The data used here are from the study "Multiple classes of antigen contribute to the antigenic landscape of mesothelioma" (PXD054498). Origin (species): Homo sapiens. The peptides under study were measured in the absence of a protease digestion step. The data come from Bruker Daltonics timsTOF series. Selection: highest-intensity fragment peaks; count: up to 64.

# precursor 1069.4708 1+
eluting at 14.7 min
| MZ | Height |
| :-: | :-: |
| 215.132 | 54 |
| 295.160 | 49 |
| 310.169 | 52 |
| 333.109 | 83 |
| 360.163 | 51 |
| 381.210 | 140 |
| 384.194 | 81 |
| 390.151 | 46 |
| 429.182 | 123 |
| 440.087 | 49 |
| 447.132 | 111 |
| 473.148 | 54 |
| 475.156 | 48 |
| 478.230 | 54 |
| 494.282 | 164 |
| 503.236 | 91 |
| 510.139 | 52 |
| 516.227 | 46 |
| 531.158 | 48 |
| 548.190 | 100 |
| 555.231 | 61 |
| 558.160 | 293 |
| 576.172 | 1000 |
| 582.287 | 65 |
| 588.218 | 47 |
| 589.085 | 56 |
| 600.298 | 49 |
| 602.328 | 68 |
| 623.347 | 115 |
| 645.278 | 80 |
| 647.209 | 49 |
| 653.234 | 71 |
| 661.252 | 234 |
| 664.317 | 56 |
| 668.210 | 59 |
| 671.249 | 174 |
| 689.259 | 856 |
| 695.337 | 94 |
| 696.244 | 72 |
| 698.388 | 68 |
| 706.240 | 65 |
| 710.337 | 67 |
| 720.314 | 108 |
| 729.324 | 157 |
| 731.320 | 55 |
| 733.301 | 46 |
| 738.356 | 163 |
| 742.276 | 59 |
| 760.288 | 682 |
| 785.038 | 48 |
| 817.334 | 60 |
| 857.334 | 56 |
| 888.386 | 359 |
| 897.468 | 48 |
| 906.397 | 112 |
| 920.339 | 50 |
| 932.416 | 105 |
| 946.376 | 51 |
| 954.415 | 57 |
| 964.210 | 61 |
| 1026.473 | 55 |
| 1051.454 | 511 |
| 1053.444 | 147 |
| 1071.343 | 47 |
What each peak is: 310.17 (y(2) +KY); 381.21 (y(3) +A); 494.28 (y(4) +I); 623.35 (y(5) +E); 738.36 (y(6) +D); 954.42 (y(8) +TD); 447.13 (b(4)); 576.17 (b(5) +E); 689.26 (b(6) +I); 760.29 (b(7) +A); 888.39 (b(8) +K); 558.16 (b(5)-H2O); 671.25 (b(6)-H2O); 742.28 (b(7)-H2O); 661.25 (a(6)); 1051.45 (p-H2O)
Candidate: DTDDEIAKY
How sure: secure
Also possible: none
Modifications: none | Elemental formula: C45H68N10O20 | Precursor error: +2.2 ppm | Explained intensity: 60% | Backbone bonds with an ion: 7 of 8 | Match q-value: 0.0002 | From protein: Calnexin (CANX, P27824) | Protein's organism: Homo sapiens | Stretches of unproven order: T2-D3